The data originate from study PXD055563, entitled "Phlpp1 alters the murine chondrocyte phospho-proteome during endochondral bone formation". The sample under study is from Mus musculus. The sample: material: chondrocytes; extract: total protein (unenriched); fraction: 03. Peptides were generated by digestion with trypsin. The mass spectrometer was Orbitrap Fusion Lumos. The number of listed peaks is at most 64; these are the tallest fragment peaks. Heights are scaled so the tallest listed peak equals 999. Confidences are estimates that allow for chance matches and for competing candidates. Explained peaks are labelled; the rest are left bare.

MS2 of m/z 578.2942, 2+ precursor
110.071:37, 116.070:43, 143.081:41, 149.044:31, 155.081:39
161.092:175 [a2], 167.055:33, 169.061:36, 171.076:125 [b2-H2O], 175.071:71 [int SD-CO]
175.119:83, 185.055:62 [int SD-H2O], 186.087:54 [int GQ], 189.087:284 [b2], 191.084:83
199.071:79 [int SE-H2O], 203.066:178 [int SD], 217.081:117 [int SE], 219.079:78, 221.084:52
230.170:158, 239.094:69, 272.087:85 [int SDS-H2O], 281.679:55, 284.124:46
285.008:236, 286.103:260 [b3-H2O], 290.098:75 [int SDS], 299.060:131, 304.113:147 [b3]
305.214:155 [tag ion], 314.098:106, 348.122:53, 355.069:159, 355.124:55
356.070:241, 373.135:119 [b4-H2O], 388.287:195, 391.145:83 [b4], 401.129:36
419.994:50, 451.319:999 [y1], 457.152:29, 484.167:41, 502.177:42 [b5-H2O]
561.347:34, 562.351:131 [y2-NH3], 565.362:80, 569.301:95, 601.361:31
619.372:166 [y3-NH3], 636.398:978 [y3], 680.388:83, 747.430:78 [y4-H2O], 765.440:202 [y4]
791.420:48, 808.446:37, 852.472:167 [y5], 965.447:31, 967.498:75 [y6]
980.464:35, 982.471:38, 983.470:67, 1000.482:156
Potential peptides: {"TSDSEGQK[+304.2071]": "near certain, 98%"}
Mods: a TMTpro tag on K8
Molecular formula: C40[13C]7H79N11[15N]2O20
Theoretical neutral mass: 1154.5740 Da
Precursor mass error: -0.1 ppm
Source protein: Nucleolar GTP-binding protein 2 (Gnl2, Q99LH1)
Taxon: Mus musculus
Neutral mass: 1154.574 Da
Stretches of unproven order: T1-S2, G6-Q7